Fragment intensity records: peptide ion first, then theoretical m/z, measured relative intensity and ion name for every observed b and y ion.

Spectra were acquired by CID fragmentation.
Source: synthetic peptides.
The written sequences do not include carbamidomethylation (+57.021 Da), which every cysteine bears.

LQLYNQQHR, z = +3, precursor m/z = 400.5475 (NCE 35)
175.119,5 = y1+
242.150,138 = b2+
284.651,3 = y4++
312.178,11 = y2+
341.673,23 = y5++
355.234,18 = b3+
423.204,84 = y6++
440.236,9 = y3+
479.746,999 = y7++
513.262,2 = b8++
518.297,3 = b4+
543.776,71 = y8++
568.295,5 = y4+
632.340,1 = b5+
682.338,8 = y5+
760.399,1 = b6+
845.401,1 = y6+
888.457,1 = b7+

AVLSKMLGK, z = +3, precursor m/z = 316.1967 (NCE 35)
147.113,9 = y1+
159.113,6 = y3++
171.113,154 = b2+
204.134,9 = y2+
224.633,7 = y4++
250.166,5 = b5++
284.197,29 = b3+
332.197,58 = y6++
371.229,7 = b4+
372.228,6 = b7++
388.739,999 = y7++
400.739,87 = b8++
438.273,39 = y8++
448.259,16 = y4+
499.324,3 = b5+
576.354,4 = y5+
630.364,1 = b6+
663.386,1 = y6+
776.470,1 = y7+

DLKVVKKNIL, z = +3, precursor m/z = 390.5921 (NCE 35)
132.102,174 = y1+
229.118,97 = b2+
244.166,6 = y4++
245.186,19 = y2+
278.179,6 = b5++
308.213,24 = y5++
342.226,15 = b6++
357.213,29 = b3+
357.747,85 = y6++
359.229,21 = y3+
406.274,192 = b7++
407.281,249 = y7++
456.282,138 = b4+
463.295,170 = b8++
471.329,999 = y8++
487.324,109 = y4+
519.837,874 = b9++
527.871,219 = y9++
555.350,83 = b5+
615.419,85 = y5+
683.445,26 = b6+
714.487,34 = y6+
811.540,14 = b7+
813.556,25 = y7+
925.583,1 = b8+

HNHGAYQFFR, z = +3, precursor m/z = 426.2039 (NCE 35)
175.119,61 = y1+
195.088,200 = b3++
223.598,382 = b4++
235.132,59 = y3++
252.109,66 = b2+
259.117,356 = b5++
299.161,44 = y4++
322.187,205 = y2+
340.649,507 = b6++
380.692,315 = y5++
389.168,54 = b3+
404.678,930 = b7++
416.211,13 = y6++
444.722,23 = y7++
446.189,63 = b4+
469.256,999 = y3+
478.212,152 = b8++
513.251,25 = y8++
517.227,392 = b5+
551.746,33 = b9++
570.273,82 = y9++
597.314,643 = y4+
680.290,137 = b6+
760.378,316 = y5+
808.349,30 = b7+
831.415,37 = y6+
888.436,33 = y7+
955.417,3 = b8+

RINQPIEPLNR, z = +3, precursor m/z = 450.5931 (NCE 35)
175.119,13 = y1+
250.153,276 = y4++
256.651,34 = b4++
270.192,6 = b2+
289.162,41 = y2+
305.177,274 = b5++
314.674,64 = y5++
361.719,848 = b6++
371.216,3 = y6++
384.235,24 = b3+
402.246,35 = y3+
419.743,239 = y7++
426.240,866 = b7++
474.767,14 = b8++
483.772,11 = y8++
499.299,707 = y4+
512.294,386 = b4+
531.309,15 = b9++
588.330,9 = b10++
597.336,8 = y10++
609.347,9 = b5+
628.341,999 = y5+
722.431,102 = b6+
741.425,22 = y6+
838.478,16 = y7+
851.473,91 = b7+

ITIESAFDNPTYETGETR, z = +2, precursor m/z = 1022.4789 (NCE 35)
328.223,10 = b3+
405.209,39 = y3+
457.266,43 = b4+
462.231,141 = y4+
527.246,7 = y9++
544.298,20 = b5+
563.278,263 = y5+
584.267,3 = y10++
615.335,64 = b6+
692.321,517 = y6+
715.315,7 = y12++
750.834,6 = y13++
762.403,65 = b7+
794.350,13 = y14++
855.384,204 = y7+
858.871,133 = y15++
877.430,193 = b8+
915.413,143 = y16++
956.432,149 = y8+
965.937,16 = y17++
991.473,327 = b9+
1053.485,999 = y9+
1088.526,19 = b10+
1167.528,509 = y10+
1189.573,59 = b11+
1282.555,459 = y11+
1352.637,174 = b12+
1429.623,491 = y12+
1481.679,94 = b13+
1500.660,125 = y13+
1582.727,61 = b14+
1587.692,174 = y14+
1639.749,10 = b15+
1716.735,29 = y15+
1768.791,52 = b16+
1829.819,3 = y16+
1869.839,18 = b17+

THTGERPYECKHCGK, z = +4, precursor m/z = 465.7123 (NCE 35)
147.113,31 = y1+
167.746,3 = y4+++
199.095,14 = b4++
204.134,33 = y2+
210.444,4 = y5+++
239.114,556 = b2+
251.116,320 = y4++
263.616,3 = b5++
263.788,3 = y6+++
315.163,17 = y5++
340.162,102 = b3+
341.667,85 = b6++
357.833,12 = b9+++
361.157,59 = y8+++
364.165,181 = y3+
390.193,35 = b7++
393.508,128 = y9+++
395.178,595 = y6++
397.183,31 = b4+
411.177,24 = b10+++
445.541,283 = y10+++
453.875,508 = b11+++
459.700,627 = y7++
471.725,17 = b8++
488.555,58 = y11+++
499.561,90 = b12+++
501.224,571 = y4+
507.563,368 = y12+++
526.226,153 = b5+
536.246,438 = b9++
541.231,999 = y8++
541.245,999 = y13+++
552.905,165 = b13+++
571.912,374 = b14+++
586.931,177 = y14+++
589.758,225 = y9++
616.262,347 = b10++
629.319,58 = y5+
667.808,23 = y10++
680.309,166 = b11++
682.327,15 = b6+
760.840,36 = y12++
789.349,22 = y6+
811.364,14 = y13++